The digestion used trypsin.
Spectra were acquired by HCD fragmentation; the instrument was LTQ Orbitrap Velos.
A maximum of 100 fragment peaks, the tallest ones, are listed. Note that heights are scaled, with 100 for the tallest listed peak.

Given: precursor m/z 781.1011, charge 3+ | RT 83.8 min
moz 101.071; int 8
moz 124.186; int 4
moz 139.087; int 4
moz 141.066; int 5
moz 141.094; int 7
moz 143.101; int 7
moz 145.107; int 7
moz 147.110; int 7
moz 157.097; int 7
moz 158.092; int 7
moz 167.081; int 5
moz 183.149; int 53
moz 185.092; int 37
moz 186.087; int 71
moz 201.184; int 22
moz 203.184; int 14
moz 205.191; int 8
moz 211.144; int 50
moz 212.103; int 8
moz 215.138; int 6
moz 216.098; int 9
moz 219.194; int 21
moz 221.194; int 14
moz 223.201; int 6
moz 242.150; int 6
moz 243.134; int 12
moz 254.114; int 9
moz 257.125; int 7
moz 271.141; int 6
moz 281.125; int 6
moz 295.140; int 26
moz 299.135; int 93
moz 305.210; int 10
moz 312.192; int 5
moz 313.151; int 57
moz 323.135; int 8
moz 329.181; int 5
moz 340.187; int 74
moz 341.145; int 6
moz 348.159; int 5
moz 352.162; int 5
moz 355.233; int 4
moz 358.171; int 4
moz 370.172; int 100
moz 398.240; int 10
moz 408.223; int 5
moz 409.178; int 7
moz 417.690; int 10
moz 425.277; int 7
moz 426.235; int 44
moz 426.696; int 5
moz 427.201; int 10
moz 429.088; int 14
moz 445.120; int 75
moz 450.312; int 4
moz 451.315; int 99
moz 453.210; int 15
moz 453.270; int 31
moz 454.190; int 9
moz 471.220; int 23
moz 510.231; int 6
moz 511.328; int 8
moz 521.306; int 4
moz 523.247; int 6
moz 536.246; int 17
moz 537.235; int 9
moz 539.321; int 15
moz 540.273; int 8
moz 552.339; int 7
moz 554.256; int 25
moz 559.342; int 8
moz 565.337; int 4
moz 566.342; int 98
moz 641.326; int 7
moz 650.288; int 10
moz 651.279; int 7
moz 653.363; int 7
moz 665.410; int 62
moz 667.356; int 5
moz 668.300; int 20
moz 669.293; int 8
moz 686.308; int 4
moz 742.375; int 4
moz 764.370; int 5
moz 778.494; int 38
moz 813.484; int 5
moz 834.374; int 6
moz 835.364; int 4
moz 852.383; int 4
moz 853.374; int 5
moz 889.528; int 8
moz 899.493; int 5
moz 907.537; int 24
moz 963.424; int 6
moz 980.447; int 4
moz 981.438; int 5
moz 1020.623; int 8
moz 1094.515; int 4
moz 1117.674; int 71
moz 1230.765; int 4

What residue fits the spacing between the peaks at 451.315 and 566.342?
They sit 115.027 apart, and that matches aspartate (D) (residue mass 115.027).

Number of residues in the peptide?
It contains 19 residues.

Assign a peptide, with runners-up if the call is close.
* (+42.01)-AANATTNPSQLLPLELVDK(+304.21) 99%

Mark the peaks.
101.071	imm. Q
157.097	a2
158.092	internal-AN-CO
167.081	b2-H2O
183.149	internal-LP-CO
185.092	b2
186.087	internal-AN
211.144	internal-LP
212.103	internal-NP
215.138	internal-LE-CO
216.098	internal-TN
242.150	internal-QL
243.134	internal-LE
257.125	internal-ANA
271.141	a3
281.125	b3-H2O
295.140	internal-TNP-H2O
299.135	b3
305.210	intact tag
313.151	internal-TNP
329.181	internal-SQL
340.187	internal-PLE
352.162	b4-H2O
355.233	internal-QLL
358.171	internal-ANAT
370.172	b4
426.235	internal-PSQL
451.315	y1
453.210	b5-H2O
453.270	internal-LPLE
454.190	b5-NH3
471.220	b5
539.321	internal-PSQLL
552.339	internal-PLELV
554.256	b6-H2O
559.342	y7 2+
566.342	y2
665.410	y3
667.356	internal-PLELVD
668.300	b7-H2O
669.293	b7-H2O isotope
686.308	b7
778.494	y4
852.383	b9-H2O
853.374	b9-NH3
889.528	y5-H2O
907.537	y5
980.447	b10-H2O
1020.623	y6
1094.515	b11-NH3
1117.674	y7
1230.765	y8

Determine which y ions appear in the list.
y1, y2, y3, y4, y5, y6, y7 and y8.

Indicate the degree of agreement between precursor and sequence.
The error is -1.2 ppm, given a calculated m/z of 781.1021.